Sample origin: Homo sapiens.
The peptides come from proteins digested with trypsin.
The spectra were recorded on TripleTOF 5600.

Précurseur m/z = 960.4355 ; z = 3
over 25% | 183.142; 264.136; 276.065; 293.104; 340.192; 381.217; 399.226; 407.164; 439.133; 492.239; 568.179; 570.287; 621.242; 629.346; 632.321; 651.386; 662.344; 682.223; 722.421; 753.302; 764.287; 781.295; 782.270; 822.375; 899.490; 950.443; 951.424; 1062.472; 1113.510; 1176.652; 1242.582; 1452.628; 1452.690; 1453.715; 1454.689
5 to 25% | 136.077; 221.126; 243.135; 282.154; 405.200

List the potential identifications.
C[+57.0215]DYENVPTTVFTPLEYGAC[+57.0215]GLSEEK [very strong, 99%]

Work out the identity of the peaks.
Y immonium = 136.077 | b2 = 276.065 | internal-PLE = 340.192 | y3 = 405.200 | internal-YEN = 407.164 | b3 = 439.133 | y4 = 492.239 | b4 = 568.179 | y6 = 662.344 | b5 = 682.223 | a6 = 753.302 | b6 = 781.295 | y7 = 822.375 | y9 = 950.443 | y10 = 1113.510 | y13 = 1452.690

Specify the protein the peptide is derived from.
Thioredoxin reductase 1, cytoplasmic (TXNRD1, Q16881), residues 515 to 539.